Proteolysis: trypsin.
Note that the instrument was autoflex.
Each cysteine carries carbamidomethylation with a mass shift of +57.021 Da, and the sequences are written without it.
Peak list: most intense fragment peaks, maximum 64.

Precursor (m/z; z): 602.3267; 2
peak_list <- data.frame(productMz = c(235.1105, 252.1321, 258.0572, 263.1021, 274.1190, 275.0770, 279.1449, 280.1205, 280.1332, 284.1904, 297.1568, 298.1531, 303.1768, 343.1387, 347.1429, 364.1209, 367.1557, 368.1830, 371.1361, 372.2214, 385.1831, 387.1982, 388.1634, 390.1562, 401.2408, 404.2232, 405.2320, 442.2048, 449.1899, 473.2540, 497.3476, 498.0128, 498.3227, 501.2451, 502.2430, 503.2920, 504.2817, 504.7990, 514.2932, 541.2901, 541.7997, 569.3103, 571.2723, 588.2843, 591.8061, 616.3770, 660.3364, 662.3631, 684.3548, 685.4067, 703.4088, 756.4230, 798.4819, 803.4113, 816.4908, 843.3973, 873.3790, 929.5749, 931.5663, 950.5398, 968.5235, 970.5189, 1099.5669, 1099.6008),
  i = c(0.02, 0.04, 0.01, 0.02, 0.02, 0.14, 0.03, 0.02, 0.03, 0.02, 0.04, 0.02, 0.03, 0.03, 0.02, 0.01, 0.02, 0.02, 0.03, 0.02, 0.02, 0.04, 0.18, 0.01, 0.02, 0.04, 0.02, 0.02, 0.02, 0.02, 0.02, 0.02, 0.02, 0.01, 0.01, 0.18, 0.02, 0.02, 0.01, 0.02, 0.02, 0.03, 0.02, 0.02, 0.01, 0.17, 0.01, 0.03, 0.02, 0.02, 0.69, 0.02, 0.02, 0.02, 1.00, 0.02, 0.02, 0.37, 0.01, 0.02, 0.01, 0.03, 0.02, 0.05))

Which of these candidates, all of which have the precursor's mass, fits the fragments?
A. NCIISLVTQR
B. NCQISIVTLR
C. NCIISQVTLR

NCIISLVTQR, option A.

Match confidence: confident
Ion assignments: 258.0572 -> b2-NH3; 274.1190 -> internal CI; 275.0770 -> b2; 303.1768 -> y2; 371.1361 -> b3-NH3; 387.1982 -> y3-NH3; 388.1634 -> b3; 401.2408 -> internal SLVT; 404.2232 -> y3; 473.2540 -> a4; 501.2451 -> b4; 503.2920 -> y4; 588.2843 -> b5; 616.3770 -> y5; 703.4088 -> y6; 798.4819 -> y7-H2O; 816.4908 -> y7; 929.5749 -> y8